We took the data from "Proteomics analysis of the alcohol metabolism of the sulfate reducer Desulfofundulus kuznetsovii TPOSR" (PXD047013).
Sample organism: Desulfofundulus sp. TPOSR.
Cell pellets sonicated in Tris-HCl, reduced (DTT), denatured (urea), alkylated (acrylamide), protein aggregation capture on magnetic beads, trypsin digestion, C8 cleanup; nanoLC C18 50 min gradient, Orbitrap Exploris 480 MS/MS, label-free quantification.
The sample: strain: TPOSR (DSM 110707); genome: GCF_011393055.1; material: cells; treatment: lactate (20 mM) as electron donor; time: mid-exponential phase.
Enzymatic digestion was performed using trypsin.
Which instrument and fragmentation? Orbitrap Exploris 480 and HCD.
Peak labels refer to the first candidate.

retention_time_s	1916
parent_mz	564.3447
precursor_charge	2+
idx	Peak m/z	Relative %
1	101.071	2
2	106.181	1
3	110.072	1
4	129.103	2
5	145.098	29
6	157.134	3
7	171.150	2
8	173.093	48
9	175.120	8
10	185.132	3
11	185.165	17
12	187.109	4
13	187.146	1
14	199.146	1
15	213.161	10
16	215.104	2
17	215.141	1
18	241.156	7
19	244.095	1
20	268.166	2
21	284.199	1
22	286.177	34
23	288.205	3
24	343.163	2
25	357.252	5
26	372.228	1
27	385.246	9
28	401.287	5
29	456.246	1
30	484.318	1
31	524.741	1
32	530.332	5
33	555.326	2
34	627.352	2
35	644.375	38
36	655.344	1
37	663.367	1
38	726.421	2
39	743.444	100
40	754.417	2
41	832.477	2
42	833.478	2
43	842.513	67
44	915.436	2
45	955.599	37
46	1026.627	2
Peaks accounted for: y1 +R at 175.12, y2 +L at 288.21, y5 +QVE at 644.38, y6 +V at 743.44, y6++ at 372.23, y8 +VL at 955.60, y9 +A at 1026.63, b2 +TA at 173.09, b4 +VL at 385.25, b5 +V at 484.32, y5-NH3 at 627.35, y6-NH3 at 726.42, a2 at 145.10, a4 at 357.25, int(VL-CO) at 185.17, int(VL) at 213.16, int(AVL) at 284.20, int(VQVE) at 456.25, imm Q at 101.07
Best match: TAVLVQVELR (prob. 70%) or TVALVQVELR (prob. 5%)